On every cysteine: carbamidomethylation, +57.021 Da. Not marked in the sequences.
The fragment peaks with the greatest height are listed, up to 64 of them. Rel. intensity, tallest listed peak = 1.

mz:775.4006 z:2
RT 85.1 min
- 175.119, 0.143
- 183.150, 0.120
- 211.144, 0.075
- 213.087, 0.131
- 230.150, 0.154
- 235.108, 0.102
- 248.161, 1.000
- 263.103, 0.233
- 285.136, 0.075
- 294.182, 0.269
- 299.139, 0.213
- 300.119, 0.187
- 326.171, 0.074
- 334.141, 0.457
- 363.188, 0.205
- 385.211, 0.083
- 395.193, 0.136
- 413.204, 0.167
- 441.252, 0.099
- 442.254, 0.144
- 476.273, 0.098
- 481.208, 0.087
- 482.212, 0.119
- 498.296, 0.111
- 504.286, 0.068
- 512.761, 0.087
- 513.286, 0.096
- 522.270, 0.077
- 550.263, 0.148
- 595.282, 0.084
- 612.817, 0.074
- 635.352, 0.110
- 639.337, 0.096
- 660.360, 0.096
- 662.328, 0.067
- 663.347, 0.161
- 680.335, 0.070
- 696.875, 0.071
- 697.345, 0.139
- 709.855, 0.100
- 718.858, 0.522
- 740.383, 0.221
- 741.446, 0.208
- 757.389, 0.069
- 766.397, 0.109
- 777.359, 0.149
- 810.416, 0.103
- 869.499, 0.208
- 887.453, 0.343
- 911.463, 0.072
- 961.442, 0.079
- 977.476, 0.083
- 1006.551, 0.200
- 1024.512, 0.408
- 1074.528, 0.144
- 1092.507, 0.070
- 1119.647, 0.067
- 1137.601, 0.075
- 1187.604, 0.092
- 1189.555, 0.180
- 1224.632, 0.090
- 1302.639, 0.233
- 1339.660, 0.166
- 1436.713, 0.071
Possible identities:
#1 LPDSLHFTYLDTK | very strong, 99%
Modifications: none
Mass error: +2.7 ppm
Matched intensity: 59%
Bonds covered: 11 of 12
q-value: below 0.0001
Taxon: Bombyx mori
Stretches of unproven order: T12-K13
Peak annotations:
y2	248.161
y12(2+)	718.858
y8	1024.512
y7	887.453
b11	1302.639
y6	740.383
y3	363.188
internal PDS	300.119
b4	413.204
y11	1339.660
b6	663.347
y2-H2O	230.150
internal PDSLH	550.263
b9	1074.528
b4-H2O	395.193
internal PD	213.087
a2	183.150
a6	635.352
precursor-H2O(2+)	766.397
b7	810.416
y12-H2O(2+)	709.855
y4	476.273
y5	639.337
b10	1187.604
y10	1224.632
y8(2+)	512.761
a4	385.211
b2	211.144
y9	1137.601
internal HF	285.136
b3	326.171
y10(2+)	612.817
b8	911.463
y12	1436.713

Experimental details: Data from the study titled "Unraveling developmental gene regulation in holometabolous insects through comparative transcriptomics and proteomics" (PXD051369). Sample from Bombyx mori. Conditions of this sample: material: whole animal; time: pupa, day 3 post-pupation; stage: pupa. Proteolysis was carried out with trypsin. The peptide ions were fragmented by HCD; the mass spectrometer was Orbitrap Exploris 480.